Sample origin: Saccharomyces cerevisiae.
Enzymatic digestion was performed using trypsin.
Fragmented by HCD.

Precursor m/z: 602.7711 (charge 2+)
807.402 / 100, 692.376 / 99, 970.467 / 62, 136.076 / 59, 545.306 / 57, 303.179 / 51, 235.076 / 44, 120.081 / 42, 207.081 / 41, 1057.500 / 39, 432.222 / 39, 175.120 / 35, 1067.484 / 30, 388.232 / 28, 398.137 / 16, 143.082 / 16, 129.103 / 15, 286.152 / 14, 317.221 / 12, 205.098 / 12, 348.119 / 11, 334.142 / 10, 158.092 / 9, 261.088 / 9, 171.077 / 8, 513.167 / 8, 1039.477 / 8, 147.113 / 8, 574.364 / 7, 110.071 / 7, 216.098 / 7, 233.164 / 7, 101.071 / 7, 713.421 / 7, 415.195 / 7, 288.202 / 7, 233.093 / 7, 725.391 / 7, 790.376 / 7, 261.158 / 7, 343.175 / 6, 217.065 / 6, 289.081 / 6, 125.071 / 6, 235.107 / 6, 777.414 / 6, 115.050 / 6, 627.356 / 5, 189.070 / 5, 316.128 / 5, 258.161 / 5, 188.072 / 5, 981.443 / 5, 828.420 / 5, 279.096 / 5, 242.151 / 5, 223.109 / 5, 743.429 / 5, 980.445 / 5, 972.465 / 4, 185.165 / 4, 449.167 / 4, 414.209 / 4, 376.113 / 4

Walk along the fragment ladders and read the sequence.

Precursor: m/z 602.7711; charge: 2+; neutral mass: 1203.528 Da.

Starting from water plus a proton (19.018), the y series reads from the C-terminus:
y1 175.120: +156.102 = R
y2 303.179: +128.059 = Q
y3 432.222: +129.043 = E
y4 545.306: +113.084 = L/I
y5 692.376: +147.070 = F
y6 807.402: +115.026 = D
y7 970.467: +163.065 = Y
y8 1057.500: +87.033 = S
End of the y ladder to MH+: 147.03 = M(+15.99)

b ions in order from the N-terminus, measured from a proton (1.007):
b2 235.076: +234.069 = possibly C + M, or M(+15.99) + S (order not shown)
b3 398.137: +163.061 = Y
b4 513.167: +115.030 = D

The matched sequence, M[Oxidation]SYDFLEQR, has a theoretical mass of 1203.523 Da. The ladders do not distinguish L from I.

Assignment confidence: 0.99
Peak identities: 807.402 -> y(6); 692.376 -> y(5); 970.467 -> y(7); 136.076 -> imm(Y); 545.306 -> y(4); 303.179 -> y(2); 235.076 -> b(2); 120.081 -> imm(F); 207.081 -> a(2); 1057.500 -> y(8); 432.222 -> y(3); 175.120 -> y(1); 398.137 -> b(3); 286.152 -> y(2)-NH3; 334.142 -> b(3)-CH4SO; 158.092 -> y(1)-NH3; 171.077 -> b(2)-CH4SO; 513.167 -> b(4); 101.071 -> imm(Q); 415.195 -> y(3)-NH3; 790.376 -> y(6)-NH3; 217.065 -> b(2)-H2O; 279.096 -> internal-YD; 449.167 -> b(4)-CH4SO; 414.209 -> y(3)-H2O